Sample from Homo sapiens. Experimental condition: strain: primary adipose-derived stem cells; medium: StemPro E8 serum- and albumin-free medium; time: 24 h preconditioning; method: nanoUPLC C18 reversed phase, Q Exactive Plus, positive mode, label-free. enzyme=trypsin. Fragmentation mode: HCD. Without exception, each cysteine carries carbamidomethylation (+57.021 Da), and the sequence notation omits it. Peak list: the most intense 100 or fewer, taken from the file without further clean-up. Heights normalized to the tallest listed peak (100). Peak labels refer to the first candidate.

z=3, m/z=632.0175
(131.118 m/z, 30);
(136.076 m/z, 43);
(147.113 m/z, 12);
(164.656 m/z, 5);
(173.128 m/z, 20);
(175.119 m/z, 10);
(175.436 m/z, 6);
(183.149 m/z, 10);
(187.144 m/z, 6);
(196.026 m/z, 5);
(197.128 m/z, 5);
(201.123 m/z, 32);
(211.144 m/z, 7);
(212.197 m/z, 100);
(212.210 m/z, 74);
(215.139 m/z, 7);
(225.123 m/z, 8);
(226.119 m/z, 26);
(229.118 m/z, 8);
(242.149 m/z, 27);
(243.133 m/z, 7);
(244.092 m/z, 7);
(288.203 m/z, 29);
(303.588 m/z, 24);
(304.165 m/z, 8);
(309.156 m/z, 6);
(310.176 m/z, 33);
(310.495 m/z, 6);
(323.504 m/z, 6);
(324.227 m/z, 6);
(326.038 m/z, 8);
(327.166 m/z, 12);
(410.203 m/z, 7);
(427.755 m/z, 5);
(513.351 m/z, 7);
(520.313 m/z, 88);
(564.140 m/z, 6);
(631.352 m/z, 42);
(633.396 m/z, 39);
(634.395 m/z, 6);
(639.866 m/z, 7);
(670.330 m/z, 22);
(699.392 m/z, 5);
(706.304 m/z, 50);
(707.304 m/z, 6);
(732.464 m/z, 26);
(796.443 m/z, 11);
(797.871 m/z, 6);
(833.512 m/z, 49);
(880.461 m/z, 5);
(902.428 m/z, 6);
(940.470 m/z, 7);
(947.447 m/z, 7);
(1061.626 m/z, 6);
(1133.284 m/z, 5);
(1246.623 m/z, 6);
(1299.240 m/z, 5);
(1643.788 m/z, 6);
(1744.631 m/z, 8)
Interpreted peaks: 136.076 = imm. Y | 147.113 = y1 | 225.123 = b2-NH3 | 242.149 = b2 | 309.156 = int PQT-H2O | 310.176 = y2 | 324.227 = int LPI | 327.166 = int PQT | 520.313 = y4 | 706.304 = int PQTTYD | 707.304 = int PQTTYD M+1 | 732.464 = y6 | 833.512 = y7 | 947.447 = b8 | 1061.626 = y9
Shortlist: {"LQPQTTYDITVLPIYK selected as M+1": 0.90}
Calculated monoisotopic mass: 1892.0295 Da
Backbone bonds with an ion: 8 of 15
Source protein: Collagen alpha-1(XII) chain (COL12A1, Q99715)
Protein's organism: Homo sapiens
Precursor neutral mass: 1893.031 Da (M+1 peak)